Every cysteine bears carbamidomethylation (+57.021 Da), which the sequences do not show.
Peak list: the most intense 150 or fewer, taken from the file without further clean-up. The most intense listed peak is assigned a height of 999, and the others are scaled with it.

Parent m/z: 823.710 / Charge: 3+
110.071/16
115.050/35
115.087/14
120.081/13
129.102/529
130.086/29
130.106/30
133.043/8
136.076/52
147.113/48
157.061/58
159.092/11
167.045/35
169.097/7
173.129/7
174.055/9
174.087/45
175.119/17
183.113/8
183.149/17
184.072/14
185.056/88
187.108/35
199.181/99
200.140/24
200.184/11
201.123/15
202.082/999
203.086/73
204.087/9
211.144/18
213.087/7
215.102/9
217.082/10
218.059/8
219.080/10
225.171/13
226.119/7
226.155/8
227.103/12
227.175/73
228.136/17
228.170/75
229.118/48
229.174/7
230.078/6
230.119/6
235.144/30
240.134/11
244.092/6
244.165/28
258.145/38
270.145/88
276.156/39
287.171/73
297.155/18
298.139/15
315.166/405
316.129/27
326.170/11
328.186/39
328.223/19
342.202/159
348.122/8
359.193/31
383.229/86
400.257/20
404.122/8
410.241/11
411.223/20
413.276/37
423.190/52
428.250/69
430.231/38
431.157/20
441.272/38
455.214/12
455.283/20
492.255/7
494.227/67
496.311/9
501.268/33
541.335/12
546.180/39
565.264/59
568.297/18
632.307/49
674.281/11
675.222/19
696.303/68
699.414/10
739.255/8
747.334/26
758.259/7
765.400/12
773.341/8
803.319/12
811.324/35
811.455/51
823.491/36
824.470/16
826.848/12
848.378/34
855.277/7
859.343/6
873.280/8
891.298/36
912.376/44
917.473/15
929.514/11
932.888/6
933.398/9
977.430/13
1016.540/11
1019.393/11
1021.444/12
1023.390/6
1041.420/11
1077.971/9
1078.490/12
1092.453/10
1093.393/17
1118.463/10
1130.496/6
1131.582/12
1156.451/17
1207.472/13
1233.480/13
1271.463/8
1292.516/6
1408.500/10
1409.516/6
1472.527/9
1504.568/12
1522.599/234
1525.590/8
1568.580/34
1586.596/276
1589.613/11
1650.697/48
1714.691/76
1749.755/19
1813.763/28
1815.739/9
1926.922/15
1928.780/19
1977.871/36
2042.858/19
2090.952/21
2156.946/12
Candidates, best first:
#1 SNIILDVKPW[Dioxidation]DDETDMAAM[Oxidation]EK (85%)
#2 none of these (15%)
Elemental formula: C104H165N25O40S2
Monoisotopic mass: 2468.1087 Da
Backbone bonds with an ion: 17 of 20
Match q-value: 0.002
Protein: Probable elongation factor 1-delta isoform X1 (LOC118279562, A0A2H1WYK3)
Taxon: Spodoptera frugiperda
Observed mass: 2468.108 Da
Residues whose order the peaks leave open: S1-N2, P9-D11
What each peak is: 202.082 (b2), 129.102 (y1-H2O), 315.166 (b3), 1586.596 (y13), 1522.599 (y13-CH4SO), 342.202 (internal ILD), 199.181 (internal II-CO), 185.056 (b2-NH3), 1714.691 (y14), 228.170 (internal VK), 287.171 (a3), 203.086 (internal MA), 227.175 (internal II), 428.250 (b4), 696.303 (y6), 494.227 (y4), 565.264 (y5), 423.190 (y3), 632.307 (y6-CH4SO), 147.113 (y1), 1650.697 (y14-CH4SO), 229.118 (internal LD), 174.087 (a2), 912.376 (y8), 328.186 (internal LDV), 546.180 (internal PW[Dioxidation]DD), 276.156 (y2), 430.231 (y4-CH4SO), 441.272 (internal ILDV), 258.145 (y2-H2O), 1977.871 (y17-CH4SO), 811.324 (y7), 187.108 (internal DV-CO), 1568.580 (y13-H2O), 848.378 (y8-CH4SO), 501.268 (y5-CH4SO), 359.193 (y3-CH4SO), 130.106 (y1-H2O M+1), 130.086 (y1-NH3), 1813.763 (y15), 316.129 (internal PW[Dioxidation]), 747.334 (y7-CH4SO), 200.140 (internal NI-CO), 2090.952 (y18-CH4SO), 411.223 (b4-NH3), 431.157 (internal PW[Dioxidation]D), 400.257 (a4), 455.283 (internal IILD), 1749.755 (y15-CH4SO), 1928.780 (y16), 675.222 (internal PW[Dioxidation]DDE), 297.155 (b3-H2O), 228.136 (internal NI), 1156.451 (y10), 201.123 (internal LD-CO), 298.139 (b3-NH3), 184.072 (b2-H2O), 1207.472 (y11-CH4SO), 977.430 (y9-CH4SO), 1021.444 (y17 2+), 541.335 (b5), 1041.420 (y9), 410.241 (b4-H2O), 159.092 (imm W), 200.184 (internal II-CO M+1), 1092.453 (y10-CH4SO), 217.082 (internal TD), 219.080 (internal AM[Oxidation]), 1472.527 (y12-NH3), 1077.971 (y18 2+), 204.087 (internal MA M+1), 215.102 (internal DV), 348.122 (internal TDM), 226.155 (internal KP), 229.174 (internal VK M+1), 230.119 (internal LD M+1)

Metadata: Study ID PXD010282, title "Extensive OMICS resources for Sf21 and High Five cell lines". Organisms in this study: Spodoptera frugiperda and Trichoplusia ni. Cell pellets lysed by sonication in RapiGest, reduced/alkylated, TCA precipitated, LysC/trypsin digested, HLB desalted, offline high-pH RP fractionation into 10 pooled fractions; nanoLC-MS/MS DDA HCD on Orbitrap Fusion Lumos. Sample details: strain: Sf21; material: cells; extract: tryptic peptides, high pH reversed-phase prefractionated; method: MaxQuant Andromeda peak list, HCD FTMS. Proteins were cut into peptides with trypsin. Processing: isotope clusters collapsed and converted to charge 1; other peaks left as measured.